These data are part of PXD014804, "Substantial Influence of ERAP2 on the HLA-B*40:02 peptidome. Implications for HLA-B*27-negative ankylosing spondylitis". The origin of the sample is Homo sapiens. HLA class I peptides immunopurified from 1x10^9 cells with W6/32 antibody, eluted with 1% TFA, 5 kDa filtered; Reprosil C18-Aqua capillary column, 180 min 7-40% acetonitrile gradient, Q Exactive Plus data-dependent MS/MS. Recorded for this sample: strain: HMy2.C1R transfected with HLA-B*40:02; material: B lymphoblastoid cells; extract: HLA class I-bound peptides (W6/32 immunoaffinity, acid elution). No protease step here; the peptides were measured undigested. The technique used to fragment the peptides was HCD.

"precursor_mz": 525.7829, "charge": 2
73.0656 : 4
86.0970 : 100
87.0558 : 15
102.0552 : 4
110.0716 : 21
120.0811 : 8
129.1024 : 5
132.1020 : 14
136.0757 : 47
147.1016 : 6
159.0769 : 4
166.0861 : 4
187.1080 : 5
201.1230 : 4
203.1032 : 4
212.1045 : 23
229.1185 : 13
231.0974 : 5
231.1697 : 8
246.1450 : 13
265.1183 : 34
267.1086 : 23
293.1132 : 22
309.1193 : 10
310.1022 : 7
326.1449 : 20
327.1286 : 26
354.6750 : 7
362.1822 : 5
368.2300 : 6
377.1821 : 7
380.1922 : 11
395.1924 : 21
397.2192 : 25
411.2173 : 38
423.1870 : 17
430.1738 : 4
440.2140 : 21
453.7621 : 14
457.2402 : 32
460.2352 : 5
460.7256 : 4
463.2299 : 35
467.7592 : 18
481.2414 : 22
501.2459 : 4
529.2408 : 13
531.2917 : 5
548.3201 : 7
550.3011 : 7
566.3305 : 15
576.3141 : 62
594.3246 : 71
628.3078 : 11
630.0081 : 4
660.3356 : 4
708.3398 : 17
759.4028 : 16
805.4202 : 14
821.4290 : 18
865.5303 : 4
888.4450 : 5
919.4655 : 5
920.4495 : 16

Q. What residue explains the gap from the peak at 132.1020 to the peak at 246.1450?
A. That is a gap of 114.0430, so it matches asparagine (N) (residue mass 114.0429).

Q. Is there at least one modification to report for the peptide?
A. No, nothing to report.

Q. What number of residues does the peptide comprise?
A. Residue count: 9.

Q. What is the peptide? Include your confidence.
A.
- HELTIPNNL (99%)

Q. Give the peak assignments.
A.
- 132.1020: y1
- 246.1450: y2
- 457.2402: y4
- 267.1086: b2
- 380.1922: b3
- 481.2414: b4
- 594.3246: b5
- 805.4202: b7
- 919.4655: b8
- 460.2352: b8++
- 229.1185: y2-NH3
- 440.2140: y4-NH3
- 362.1822: b3-H2O
- 463.2299: b4-H2O
- 576.3141: b5-H2O
- 566.3305: a5
- 212.1045: PN internal
- 326.1449: PNN internal
- 86.0970: imm L/I
- 87.0558: imm N
- 102.0552: imm E
- 110.0716: imm H

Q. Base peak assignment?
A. You are looking at imm L/I at m/z 86.0970, which corresponds to the immonium ion of leucine or isoleucine.